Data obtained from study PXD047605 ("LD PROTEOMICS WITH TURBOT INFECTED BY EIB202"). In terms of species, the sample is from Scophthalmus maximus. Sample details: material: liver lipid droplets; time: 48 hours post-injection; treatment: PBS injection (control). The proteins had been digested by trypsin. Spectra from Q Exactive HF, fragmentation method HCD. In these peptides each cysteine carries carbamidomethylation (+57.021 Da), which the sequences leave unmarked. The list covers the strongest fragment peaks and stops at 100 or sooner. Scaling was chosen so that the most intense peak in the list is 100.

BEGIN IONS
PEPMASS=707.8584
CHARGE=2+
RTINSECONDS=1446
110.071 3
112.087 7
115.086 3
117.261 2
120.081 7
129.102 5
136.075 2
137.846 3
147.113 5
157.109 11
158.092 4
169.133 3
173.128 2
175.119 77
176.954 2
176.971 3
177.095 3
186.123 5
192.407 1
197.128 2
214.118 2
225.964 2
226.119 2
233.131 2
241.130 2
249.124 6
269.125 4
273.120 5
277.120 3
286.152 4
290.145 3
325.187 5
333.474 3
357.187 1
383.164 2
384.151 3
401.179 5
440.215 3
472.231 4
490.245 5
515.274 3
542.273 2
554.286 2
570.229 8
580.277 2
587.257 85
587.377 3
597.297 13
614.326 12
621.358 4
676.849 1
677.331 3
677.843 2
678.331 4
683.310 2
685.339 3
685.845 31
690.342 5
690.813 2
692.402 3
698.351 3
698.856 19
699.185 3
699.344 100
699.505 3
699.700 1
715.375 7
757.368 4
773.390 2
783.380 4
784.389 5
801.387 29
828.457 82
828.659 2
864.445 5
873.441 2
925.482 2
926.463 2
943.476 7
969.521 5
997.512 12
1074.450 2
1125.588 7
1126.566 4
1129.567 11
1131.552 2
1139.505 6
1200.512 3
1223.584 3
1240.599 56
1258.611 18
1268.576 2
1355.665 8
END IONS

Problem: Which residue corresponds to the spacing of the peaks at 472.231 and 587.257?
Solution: Here the gap is 115.026, a match for aspartate (D) with its residue mass of 115.027.

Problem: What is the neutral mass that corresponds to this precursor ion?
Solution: 1413.702 Da; that is (m/z − 1.00728) times 2.

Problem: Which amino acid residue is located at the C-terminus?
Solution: Arginine, i.e. R.

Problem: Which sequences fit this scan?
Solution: {"REWDLTPVQDR": "99%"}

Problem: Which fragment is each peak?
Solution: 699.344: parent-NH3 2+, 587.257: b4, 828.457: y7, 175.119: y1, 1240.599: b10, 801.387: b6, 698.856: parent-H2O 2+, 1258.611: y10, 597.297: y5-NH3, 614.326: y5, 997.512: b8, 157.109: y1-H2O, 1129.567: y9, 570.229: b4-NH3, 715.375: y6, 112.087: imm R-NH3, 943.476: y8, 401.179: y3-NH3, 325.187: PVQ internal, 273.120: y2-NH3, 969.521: a8, 783.380: b6-H2O, 472.231: b3, 269.125: b2-NH3, 286.152: b2, 158.092: y1-NH3, 1223.584: b10-NH3, 440.215: PVQD internal, 698.351: y6-NH3, 169.133: PV-CO internal, 290.145: y2, 926.463: y8-NH3, 554.286: b9-H2O 2+, 773.390: a6, 197.128: PV internal, 683.310: b5-NH3, 925.482: y8-H2O
Another precursor seems to contribute: FEDCGDAPLTYK (2+), giving 147.113: y1, 277.120: b2, 621.358: y5, 692.402: y6, 864.445: y8, 1139.505: y10